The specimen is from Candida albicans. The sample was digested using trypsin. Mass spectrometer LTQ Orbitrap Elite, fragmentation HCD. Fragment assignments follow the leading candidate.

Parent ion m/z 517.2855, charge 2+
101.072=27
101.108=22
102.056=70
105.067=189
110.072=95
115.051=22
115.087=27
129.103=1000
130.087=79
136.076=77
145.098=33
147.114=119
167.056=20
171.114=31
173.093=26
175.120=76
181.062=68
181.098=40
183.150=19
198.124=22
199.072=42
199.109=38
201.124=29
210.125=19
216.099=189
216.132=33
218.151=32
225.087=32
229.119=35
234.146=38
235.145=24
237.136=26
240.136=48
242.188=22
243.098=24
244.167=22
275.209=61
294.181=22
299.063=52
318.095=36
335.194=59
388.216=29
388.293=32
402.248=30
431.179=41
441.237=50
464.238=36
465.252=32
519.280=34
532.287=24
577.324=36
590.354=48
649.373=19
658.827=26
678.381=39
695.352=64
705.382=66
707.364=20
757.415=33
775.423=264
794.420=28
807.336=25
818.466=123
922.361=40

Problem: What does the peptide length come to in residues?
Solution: 9 residues.

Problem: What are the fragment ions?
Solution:
101.072: Q immonium
101.108: K immonium
129.103: y1-H2O
130.087: y1-NH3
147.114: y1
199.072: b2-NH3
216.099: b2
275.209: y2
388.293: y3
465.252: y8-NH3 2+
590.354: y5
705.382: y6
818.466: y7

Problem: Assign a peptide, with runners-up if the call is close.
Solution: SQLDSDLKK
P(correct): 0.90